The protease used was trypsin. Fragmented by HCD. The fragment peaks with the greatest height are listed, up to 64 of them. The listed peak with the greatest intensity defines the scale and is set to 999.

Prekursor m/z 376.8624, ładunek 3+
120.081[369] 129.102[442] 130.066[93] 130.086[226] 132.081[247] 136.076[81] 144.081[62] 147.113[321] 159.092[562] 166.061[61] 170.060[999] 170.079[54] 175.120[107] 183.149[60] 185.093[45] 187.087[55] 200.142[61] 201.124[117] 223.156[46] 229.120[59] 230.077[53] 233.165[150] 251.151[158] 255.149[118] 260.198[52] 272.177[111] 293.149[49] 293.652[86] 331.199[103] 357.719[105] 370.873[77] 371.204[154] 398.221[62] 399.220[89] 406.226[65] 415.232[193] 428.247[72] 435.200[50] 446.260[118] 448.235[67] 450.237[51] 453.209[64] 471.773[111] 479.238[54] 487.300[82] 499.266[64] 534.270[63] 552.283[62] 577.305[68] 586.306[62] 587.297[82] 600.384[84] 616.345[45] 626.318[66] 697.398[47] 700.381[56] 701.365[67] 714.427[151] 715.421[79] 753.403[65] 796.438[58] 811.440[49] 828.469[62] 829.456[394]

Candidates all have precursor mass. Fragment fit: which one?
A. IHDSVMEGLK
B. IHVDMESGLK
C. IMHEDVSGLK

IHDSVMEGLK (A). Matches (b and y ions) = 8 for A, 4 for B and 3 for C.

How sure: high
Peak annotations:
y1-H2O: 129.102
y1-NH3: 130.086
y1: 147.113
a2: 223.156
b2: 251.151
y2: 260.198
y4-H2O: 428.247
b8++: 435.200
y4: 446.260
b4: 453.209
b5-H2O: 534.270
b5: 552.283
y5: 577.305
Probable second peptide in the scan: WINNLRPSK/3 at m/z 376.55, with y3 331.199, y4 487.300, y5 600.384, y6 714.427, y7 828.469